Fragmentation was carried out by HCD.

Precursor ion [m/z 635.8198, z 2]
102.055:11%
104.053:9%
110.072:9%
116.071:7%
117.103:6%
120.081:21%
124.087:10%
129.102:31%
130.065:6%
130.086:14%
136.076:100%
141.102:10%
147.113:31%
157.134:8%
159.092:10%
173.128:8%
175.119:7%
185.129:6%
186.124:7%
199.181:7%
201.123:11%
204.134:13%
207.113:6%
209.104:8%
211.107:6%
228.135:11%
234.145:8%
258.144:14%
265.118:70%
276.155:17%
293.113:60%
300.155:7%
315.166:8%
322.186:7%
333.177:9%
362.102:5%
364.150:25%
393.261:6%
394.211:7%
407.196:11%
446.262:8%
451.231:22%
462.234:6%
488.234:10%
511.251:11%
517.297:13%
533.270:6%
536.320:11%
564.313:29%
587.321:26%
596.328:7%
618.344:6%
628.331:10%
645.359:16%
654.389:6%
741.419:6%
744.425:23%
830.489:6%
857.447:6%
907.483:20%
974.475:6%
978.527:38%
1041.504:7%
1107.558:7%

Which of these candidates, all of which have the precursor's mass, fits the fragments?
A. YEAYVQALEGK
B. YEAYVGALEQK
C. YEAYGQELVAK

The answer is YEAYVQALEGK, option A. Matched b and y ions by option: 12 for A, 9 for B and 7 for C.

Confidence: confident
Peak labels:
m/z 102.06: imm E
m/z 129.10: y1-18
m/z 130.09: y1-17
m/z 136.08: imm Y
m/z 147.11: y1
m/z 157.13: internal-AL-28
m/z 185.13: internal-AL
m/z 186.12: y2-18
m/z 204.13: y2
m/z 228.14: internal-VQ
m/z 265.12: a2
m/z 293.11: b2
m/z 300.16: internal-LEG
m/z 315.17: y3-18
m/z 333.18: y3
m/z 364.15: b3
m/z 446.26: y4
m/z 462.23: internal-AYVQ
m/z 517.30: y5
m/z 628.33: y6-17
m/z 645.36: y6
m/z 744.43: y7
m/z 907.48: y8
m/z 978.53: y9
m/z 1107.56: y10